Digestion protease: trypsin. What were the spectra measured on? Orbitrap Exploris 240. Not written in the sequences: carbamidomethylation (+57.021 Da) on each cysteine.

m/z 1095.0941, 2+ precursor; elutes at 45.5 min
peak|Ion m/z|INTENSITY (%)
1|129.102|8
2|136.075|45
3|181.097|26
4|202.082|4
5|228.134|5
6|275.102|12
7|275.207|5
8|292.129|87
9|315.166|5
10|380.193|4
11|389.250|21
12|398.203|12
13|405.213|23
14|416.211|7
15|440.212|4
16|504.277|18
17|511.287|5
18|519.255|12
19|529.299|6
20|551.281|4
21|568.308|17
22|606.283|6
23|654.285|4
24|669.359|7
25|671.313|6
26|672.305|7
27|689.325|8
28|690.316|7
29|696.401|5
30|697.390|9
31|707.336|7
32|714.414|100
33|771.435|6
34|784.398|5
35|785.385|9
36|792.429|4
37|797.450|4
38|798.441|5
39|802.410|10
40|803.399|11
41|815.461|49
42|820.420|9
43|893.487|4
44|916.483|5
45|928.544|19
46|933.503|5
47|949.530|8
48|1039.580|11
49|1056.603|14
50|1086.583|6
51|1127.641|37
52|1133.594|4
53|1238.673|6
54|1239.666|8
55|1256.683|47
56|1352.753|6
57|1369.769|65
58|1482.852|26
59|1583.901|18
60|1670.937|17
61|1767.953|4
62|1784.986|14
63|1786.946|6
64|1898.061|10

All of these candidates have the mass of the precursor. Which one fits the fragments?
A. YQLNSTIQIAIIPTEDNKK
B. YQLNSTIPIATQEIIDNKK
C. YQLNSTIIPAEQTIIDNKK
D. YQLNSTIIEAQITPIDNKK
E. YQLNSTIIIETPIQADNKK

YQLNSTIIEAQITPIDNKK, option D.

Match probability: 99%
Peak identities: 129.102 -> y1-H2O, 136.075 -> imm Y, 202.082 -> NS internal, 228.134 -> LN internal, 275.102 -> b2-NH3, 275.207 -> y2, 292.129 -> b2, 315.166 -> LNS internal, 389.250 -> y3, 405.213 -> b3, 416.211 -> LNST internal, 440.212 -> PIDN internal, 504.277 -> y4, 519.255 -> b4, 568.308 -> PIDNK internal, 606.283 -> b5, 689.325 -> b6-H2O, 696.401 -> y6-H2O, 697.390 -> y6-NH3, 707.336 -> b6, 714.414 -> y6, 792.429 -> a7, 797.450 -> y7-H2O, 798.441 -> y7-NH3, 802.410 -> b7-H2O, 803.399 -> b7-NH3, 815.461 -> y7, 820.420 -> b7, 916.483 -> b8-NH3, 928.544 -> y8, 933.503 -> b8, 949.530 -> y17++, 1039.580 -> y9-NH3, 1056.603 -> y9, 1086.583 -> precursor-NH3++, 1127.641 -> y10, 1238.673 -> y11-H2O, 1239.666 -> y11-NH3, 1256.683 -> y11, 1369.769 -> y12, 1482.852 -> y13, 1583.901 -> y14, 1670.937 -> y15, 1767.953 -> y16-NH3, 1784.986 -> y16, 1898.061 -> y17